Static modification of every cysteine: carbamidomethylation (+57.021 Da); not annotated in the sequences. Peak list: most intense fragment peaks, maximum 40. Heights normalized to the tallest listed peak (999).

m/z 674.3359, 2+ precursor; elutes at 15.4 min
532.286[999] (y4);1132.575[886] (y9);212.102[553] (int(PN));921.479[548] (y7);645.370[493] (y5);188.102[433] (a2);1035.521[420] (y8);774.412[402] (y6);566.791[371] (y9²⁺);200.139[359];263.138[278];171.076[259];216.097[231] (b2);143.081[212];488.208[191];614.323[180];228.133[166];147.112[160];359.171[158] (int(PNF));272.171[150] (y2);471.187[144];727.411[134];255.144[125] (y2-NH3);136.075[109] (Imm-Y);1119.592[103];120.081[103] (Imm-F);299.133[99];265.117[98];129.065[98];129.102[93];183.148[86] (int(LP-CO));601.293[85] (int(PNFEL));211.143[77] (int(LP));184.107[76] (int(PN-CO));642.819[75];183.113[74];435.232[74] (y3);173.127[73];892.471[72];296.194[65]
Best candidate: NTPNFELPYPR 99%
Modifications: none
Theoretical neutral mass: 1346.6619 Da
Precursor mass error: -3.5 ppm
Intensity explained: 68%
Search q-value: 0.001
Protein: ABC transporter G family member 2 (abcG2, Q9NGP5)
Protein positions: 601-611

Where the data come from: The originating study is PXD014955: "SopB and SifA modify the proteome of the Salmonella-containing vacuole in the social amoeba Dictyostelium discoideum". Species listed for the study: Dictyostelium discoideum and Salmonella enterica subsp. enterica serovar Typhimurium str. 14028S. Sample conditions: fraction: gel slice 1. Enzyme: trypsin. Instrument used: Q Exactive. Fragmentation used: HCD.